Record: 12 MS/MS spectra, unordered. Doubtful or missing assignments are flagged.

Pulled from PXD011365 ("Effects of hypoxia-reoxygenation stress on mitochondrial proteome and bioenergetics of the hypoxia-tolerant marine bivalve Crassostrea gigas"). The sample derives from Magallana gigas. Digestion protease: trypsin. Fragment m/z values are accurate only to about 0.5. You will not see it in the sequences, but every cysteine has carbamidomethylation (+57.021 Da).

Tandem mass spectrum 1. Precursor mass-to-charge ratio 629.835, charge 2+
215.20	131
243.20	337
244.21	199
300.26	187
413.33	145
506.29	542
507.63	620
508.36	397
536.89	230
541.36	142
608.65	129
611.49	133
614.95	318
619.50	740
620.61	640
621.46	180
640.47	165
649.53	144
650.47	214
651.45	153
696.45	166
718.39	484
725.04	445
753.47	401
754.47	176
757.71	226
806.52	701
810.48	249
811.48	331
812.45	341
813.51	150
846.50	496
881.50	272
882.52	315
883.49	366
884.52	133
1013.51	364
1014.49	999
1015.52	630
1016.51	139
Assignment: GELLQVLDDTR [confident, 99%]
Calculated monoisotopic mass: 1257.6565 Da | Neutral mass: 1257.655 Da | Order not shown by the fragments: G1-E2, D8-R11
Annotated peaks:
300.26 → b3
413.33 → b4
506.29 → y4
536.89 → y9^2
541.36 → b5
619.50 → y5
640.47 → b6
718.39 → y6
753.47 → b7
754.47 → b7 13C
846.50 → y7

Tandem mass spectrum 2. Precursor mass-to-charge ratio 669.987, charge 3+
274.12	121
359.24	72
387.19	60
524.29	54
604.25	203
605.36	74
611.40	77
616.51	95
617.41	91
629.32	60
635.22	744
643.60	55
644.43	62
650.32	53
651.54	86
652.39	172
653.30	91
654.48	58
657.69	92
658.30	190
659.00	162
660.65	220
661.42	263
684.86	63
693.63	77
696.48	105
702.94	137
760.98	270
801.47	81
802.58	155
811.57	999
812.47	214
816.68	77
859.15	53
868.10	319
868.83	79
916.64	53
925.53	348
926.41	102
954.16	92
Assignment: TGDITENTERDTAGVTEAK [confident, 99%]
Calculated monoisotopic mass: 2006.9393 Da | Neutral mass: 2006.939 Da | Order not shown by the fragments: N7-E9, R10-A13, G14-K19
Annotated peaks:
274.12 → b3
359.24 → a4
387.19 → b4
524.29 → y10^2
604.25 → y6
605.36 → y6 13C
658.30 → y7-NH3 or b12-H2O^2
696.48 → y13^2
702.94 → b13^2
760.98 → y14^2
802.58 → y15-H2O^2
811.57 → y15^2
859.15 → y16-H2O^2
868.10 → y16^2
916.64 → y17-H2O^2
925.53 → y17^2
954.16 → y18^2

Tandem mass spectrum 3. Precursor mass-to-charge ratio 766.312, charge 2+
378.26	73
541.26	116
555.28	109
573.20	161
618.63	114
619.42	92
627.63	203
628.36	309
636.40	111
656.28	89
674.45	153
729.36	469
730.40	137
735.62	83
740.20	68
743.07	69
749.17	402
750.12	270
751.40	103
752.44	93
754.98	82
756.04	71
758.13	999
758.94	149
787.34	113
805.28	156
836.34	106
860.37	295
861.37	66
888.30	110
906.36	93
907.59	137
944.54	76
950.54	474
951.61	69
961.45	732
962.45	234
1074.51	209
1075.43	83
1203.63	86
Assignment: YDTGTNEWDSSEK [tentative, 60%]
Neutral mass: 1530.609 Da
Annotated peaks:
627.63 → y11^2
751.40 → y6
758.13 → p-NH3^2

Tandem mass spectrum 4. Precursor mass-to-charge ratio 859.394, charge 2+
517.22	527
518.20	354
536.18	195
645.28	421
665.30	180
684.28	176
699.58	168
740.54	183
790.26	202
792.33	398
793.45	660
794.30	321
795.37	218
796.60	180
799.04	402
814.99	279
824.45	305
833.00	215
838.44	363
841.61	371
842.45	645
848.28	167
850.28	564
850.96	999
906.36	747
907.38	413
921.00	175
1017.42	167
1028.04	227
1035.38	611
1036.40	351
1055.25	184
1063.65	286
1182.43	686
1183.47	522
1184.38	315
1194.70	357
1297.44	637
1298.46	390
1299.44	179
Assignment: YGTVDFENFQNQQK [confident, 99%]
Calculated monoisotopic mass: 1716.7744 Da | Species: Magallana gigas | Neutral mass: 1716.773 Da | Order not shown by the fragments: Y1-V4, N11-K14
Annotated peaks:
517.22 → y4
536.18 → b5
645.28 → y5
665.30 → b6-H2O
792.33 → y6
850.28 → p-H2O^2
906.36 → y7
907.38 → y7 13C
1017.42 → y8-H2O
1035.38 → y8
1036.40 → y8 13C
1182.43 → y9
1183.47 → y9 13C
1297.44 → y10
1298.46 → y10 13C

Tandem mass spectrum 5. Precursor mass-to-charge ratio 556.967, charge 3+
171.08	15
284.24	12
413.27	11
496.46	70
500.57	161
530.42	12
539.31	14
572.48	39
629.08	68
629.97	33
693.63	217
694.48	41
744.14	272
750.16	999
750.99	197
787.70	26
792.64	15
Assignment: GILEIYANYLDKEK [fairly confident, 90%]
Calculated monoisotopic mass: 1667.8770 Da | Species: Magallana gigas | Neutral mass: 1667.879 Da | Order not shown by the fragments: G1-I2, Y6-K14
Annotated peaks:
171.08 → b2
284.24 → b3
413.27 → b4
500.57 → y12^3
572.48 → y9^2
629.08 → y10^2
693.63 → y11^2
750.16 → y12^2

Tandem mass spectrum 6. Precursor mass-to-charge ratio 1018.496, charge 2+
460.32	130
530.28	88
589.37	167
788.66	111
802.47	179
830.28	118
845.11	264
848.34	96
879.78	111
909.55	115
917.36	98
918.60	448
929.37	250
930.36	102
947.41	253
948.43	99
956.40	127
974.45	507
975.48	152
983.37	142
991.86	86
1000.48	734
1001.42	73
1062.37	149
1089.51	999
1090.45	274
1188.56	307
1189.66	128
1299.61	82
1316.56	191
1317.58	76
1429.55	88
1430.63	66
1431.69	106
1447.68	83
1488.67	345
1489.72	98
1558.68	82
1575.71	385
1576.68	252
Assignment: EAFLSGDQVDGDNVESLIK [confident, 99%]
Calculated monoisotopic mass: 2034.9746 Da | Neutral mass: 2034.977 Da | Order not shown by the fragments: E1-A2, N13-V14, S16-K19
Annotated peaks:
460.32 → y4
530.28 → b5-H2O
589.37 → y5
788.66 → y15^2
802.47 → y7
830.28 → b8-H2O
845.11 → y16^2
848.34 → b8
909.55 → y17-H2O^2
917.36 → y8
918.60 → y17^2
929.37 → b9-H2O
947.41 → b9
948.43 → b9 13C
956.40 → y9-H2O
974.45 → y9
975.48 → y9 13C
1062.37 → b10
1089.51 → y10
1090.45 → y10 13C
1188.56 → y11
1189.66 → y11 13C
1299.61 → y12-NH3
1316.56 → y12
1317.58 → y12 13C
1429.55 → b14-H2O
1431.69 → y13
1447.68 → b14
1488.67 → y14
1489.72 → y14 13C
1558.68 → b15-H2O or y15-NH3
1575.71 → y15
1576.68 → b15

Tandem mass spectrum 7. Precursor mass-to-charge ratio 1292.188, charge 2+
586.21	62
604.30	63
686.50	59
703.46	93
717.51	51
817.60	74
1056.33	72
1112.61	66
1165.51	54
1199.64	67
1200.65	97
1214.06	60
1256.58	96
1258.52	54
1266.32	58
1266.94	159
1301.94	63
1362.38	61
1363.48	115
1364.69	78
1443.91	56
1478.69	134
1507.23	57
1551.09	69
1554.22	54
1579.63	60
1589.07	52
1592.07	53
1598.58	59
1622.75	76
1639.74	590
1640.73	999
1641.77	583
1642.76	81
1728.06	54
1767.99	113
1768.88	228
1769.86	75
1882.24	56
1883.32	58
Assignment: TFILEVLKPVEDTLECSVYLSK [fairly confident, 90%]
Calculated monoisotopic mass: 2582.3553 Da | Neutral mass: 2582.361 Da | Order not shown by the fragments: T1-E5, P9-D12, T13-E15, C16-K22
Annotated peaks:
586.21 → b5-H2O
604.30 → b5
686.50 → b6-NH3
703.46 → b6
1112.61 → a10
1199.64 → y10
1622.75 → y14-NH3
1639.74 → y14
1728.06 → b15
1767.99 → y15

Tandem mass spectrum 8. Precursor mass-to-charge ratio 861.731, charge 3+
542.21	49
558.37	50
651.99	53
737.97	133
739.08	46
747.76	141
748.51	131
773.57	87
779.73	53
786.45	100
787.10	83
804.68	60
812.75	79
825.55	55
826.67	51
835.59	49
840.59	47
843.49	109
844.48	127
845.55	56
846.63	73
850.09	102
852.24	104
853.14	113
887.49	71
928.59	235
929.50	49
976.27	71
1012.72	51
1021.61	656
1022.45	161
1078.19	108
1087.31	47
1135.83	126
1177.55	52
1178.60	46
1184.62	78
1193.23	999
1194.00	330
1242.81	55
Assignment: VVDDIWFYAGDKSNDFNWYTK [confident, 99%]
Calculated monoisotopic mass: 2582.1754 Da | Neutral mass: 2582.171 Da | Order not shown by the fragments: D4-I5, F7-Y8, G10-D11, K12-K21
Annotated peaks:
542.21 → b5
651.99 → y10^2
737.97 → y12^2
773.57 → y13^2
928.59 → y15^2
1021.61 → y16^2
1078.19 → y17^2 or b18-H2O^2
1135.83 → y18^2
1193.23 → y19^2
1242.81 → y20^2

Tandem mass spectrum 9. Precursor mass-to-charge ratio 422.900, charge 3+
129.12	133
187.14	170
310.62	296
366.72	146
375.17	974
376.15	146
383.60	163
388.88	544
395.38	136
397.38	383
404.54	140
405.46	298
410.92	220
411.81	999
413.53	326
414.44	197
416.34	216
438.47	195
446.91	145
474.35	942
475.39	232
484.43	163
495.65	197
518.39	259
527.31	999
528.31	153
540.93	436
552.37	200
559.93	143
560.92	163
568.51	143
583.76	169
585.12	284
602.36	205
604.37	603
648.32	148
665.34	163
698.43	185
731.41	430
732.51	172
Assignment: WIHDLQVIDK [confident, 99%]
Calculated monoisotopic mass: 1265.6768 Da | Neutral mass: 1265.678 Da | Order not shown by the fragments: H3-D4, I8-D9
Annotated peaks:
129.12 → y1-H2O
375.17 → y3
376.15 → y3 13C
397.38 → b6^2
446.91 → b7^2
474.35 → y4
475.39 → y4 13C
484.43 → y8^2
540.93 → y9^2
552.37 → b4
560.92 → b9^2
602.36 → y5
665.34 → b5

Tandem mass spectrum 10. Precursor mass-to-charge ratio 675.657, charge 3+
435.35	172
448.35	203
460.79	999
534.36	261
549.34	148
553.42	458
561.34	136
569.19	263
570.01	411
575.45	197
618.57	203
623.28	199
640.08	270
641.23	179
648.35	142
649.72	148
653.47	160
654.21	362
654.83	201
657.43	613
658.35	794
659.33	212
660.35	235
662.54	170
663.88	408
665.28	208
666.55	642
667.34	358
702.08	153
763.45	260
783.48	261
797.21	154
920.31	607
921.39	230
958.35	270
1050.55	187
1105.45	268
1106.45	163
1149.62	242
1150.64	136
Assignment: TPNYIASPNFPEAYPSEK [fairly confident, 90%]
Calculated monoisotopic mass: 2023.9527 Da | Neutral mass: 2023.949 Da | Order not shown by the fragments: T1-A6, P8-N9, P11-E12, P15-K18
Annotated peaks:
460.79 → y8^2
534.36 → y9^2
553.42 → b10^2
623.28 → y5
640.08 → y11^2
657.43 → b12-H2O^2
660.35 → b6
666.55 → b12^2
702.08 → b13^2
783.48 → b14^2
920.31 → y8
921.39 → y8 13C
958.35 → b9
1105.45 → b10
1106.45 → b10 13C

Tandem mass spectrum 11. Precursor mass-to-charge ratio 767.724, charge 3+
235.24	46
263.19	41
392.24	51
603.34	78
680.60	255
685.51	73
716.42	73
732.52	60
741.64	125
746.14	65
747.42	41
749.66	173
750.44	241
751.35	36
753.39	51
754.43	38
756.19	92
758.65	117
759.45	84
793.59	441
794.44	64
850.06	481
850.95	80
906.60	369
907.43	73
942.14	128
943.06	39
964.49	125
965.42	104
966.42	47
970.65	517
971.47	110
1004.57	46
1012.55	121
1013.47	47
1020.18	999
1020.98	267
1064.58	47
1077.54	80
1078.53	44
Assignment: YVVGAILSEDGSEIDELVQHK [confident, 99%]
Calculated monoisotopic mass: 2300.1536 Da | Neutral mass: 2300.150 Da | Order not shown by the fragments: Y1-V2, D10-D15, E16-K21
Annotated peaks:
235.24 → a2
263.19 → b2
603.34 → b6
680.60 → y19^3
685.51 → y12^2
716.42 → b7
749.66 → y13^2
753.39 → y6
793.59 → y14^2
850.06 → y15^2
906.60 → y16^2
942.14 → y17^2
964.49 → y8-NH3
970.65 → y18^2
1020.18 → y19^2

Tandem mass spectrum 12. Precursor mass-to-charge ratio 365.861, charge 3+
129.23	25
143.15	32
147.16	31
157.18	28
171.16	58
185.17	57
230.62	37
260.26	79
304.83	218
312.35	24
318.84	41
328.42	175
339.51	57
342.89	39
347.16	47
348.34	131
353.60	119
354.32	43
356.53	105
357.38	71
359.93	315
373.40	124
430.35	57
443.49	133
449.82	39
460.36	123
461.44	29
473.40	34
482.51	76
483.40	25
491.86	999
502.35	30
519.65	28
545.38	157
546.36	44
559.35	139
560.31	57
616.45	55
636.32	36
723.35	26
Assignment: GGDKDYSLLK [confident, 99%]
Calculated monoisotopic mass: 1094.5608 Da | Neutral mass: 1094.561 Da | Order not shown by the fragments: G1-D5
Annotated peaks:
129.23 → y1-H2O
147.16 → y1
260.26 → y2
312.35 → y5^2
318.84 → b6^2
353.60 → b7-H2O^2 or b7-NH3^2
359.93 → p-H2O^3
373.40 → y3
460.36 → y4
461.44 → y4 13C
473.40 → b5
636.32 → b6
723.35 → b7